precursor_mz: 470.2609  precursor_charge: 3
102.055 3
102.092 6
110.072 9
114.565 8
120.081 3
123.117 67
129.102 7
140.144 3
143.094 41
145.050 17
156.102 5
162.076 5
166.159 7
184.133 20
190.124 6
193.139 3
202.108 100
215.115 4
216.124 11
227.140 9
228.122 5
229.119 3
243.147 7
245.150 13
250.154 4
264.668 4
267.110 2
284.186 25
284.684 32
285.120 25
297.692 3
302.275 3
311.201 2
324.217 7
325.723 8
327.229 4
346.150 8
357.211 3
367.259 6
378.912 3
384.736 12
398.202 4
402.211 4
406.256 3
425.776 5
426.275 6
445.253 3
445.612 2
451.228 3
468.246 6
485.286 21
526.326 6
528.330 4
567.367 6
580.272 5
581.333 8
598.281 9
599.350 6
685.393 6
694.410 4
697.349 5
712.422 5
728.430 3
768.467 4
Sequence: ELKDILVEAIHE
Match probability: 90%
Chemical formula: C63H105N15O21
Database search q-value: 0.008
Protein: Oxoglutarate dehydrogenase E1 subunit, C-terminal (OGDC, D7FKZ1)
Precursor neutral mass: 1407.761 Da
Order taken from the database: E1-L6, E8-A9, H11-E12
What each peak is:
  102.06 a1
  110.07 imm H
  267.11 y2-H2O
  285.12 y2
  398.20 y3
  451.23 y4-H2O
  468.25 b4-H2O
  580.27 y5-H2O
  581.33 b5-H2O
  598.28 y5
  694.41 b6-H2O
  697.35 y6
  712.42 b6

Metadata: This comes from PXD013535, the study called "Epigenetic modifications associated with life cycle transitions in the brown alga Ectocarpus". The sample is from Ectocarpus siliculosus. Sample conditions: strain: Ec32; material: histones from isolated nuclei; extract: acid-extracted histones, SDS-PAGE gel band, protease digest. Protease for the digest: trypsin. Fragment spectra were generated by HCD and measured on Q Exactive HF-X.